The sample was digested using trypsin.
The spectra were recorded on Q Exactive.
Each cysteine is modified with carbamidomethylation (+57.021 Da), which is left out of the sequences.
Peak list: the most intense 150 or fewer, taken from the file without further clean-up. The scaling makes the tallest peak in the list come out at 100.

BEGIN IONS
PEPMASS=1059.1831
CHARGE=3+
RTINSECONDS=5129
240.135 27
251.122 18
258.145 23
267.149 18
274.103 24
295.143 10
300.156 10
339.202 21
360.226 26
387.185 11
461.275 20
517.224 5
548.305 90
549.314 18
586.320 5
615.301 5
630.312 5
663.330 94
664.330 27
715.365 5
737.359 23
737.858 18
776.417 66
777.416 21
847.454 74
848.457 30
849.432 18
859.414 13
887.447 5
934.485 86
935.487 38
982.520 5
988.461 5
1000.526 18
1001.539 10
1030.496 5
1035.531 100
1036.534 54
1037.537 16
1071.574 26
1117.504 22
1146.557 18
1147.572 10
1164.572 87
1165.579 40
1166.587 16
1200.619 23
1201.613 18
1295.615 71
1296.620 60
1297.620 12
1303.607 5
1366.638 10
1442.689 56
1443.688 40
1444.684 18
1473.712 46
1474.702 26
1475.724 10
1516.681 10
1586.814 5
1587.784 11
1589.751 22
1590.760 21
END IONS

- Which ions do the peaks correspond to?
  360.226 is y3, 461.275 is y4, 548.305 is y5, 663.330 is y6, 776.417 is y7, 847.454 is y8, 934.485 is y9, 1035.531 is y10, 1164.572 is y11, 1295.615 is y12, 1442.689 is y13, 1589.751 is y14, 988.461 is y18++, 258.145 is b3, 615.301 is b6, 887.447 is b9, 1000.526 is b10, 1071.574 is b11, 1200.619 is b12, 1473.712 is b15, 737.359 is b15++, 1586.814 is b16, 1146.557 is y11-H2O, 240.135 is b3-H2O, 339.202 is b4-H2O, 982.520 is b10-H2O, 267.149 is int. FF-CO, 274.103 is int. SEG, 295.143 is int. FF, 300.156 is int. EGL, 387.185 is int. SEGL, 664.330 is y6 M+1, 737.858 is b15++ M+1, 777.416 is y7 M+1, 848.457 is y8 M+1, 935.487 is y9 M+1, 1036.534 is y10 M+1, 1037.537 is y10 M+2, 1165.579 is y11 M+1, 1166.587 is y11 M+2, 1201.613 is b12 M+1, 1296.620 is y12 M+1, 1297.620 is y12 M+2, 1443.688 is y13 M+1, 1444.684 is y13 M+2, 1590.760 is y14 M+1

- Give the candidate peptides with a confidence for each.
  AVSVEEGKSLAESEGLFFMETSALDSTNVK [very high]

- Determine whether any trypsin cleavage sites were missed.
  Uncut after K8; total 1.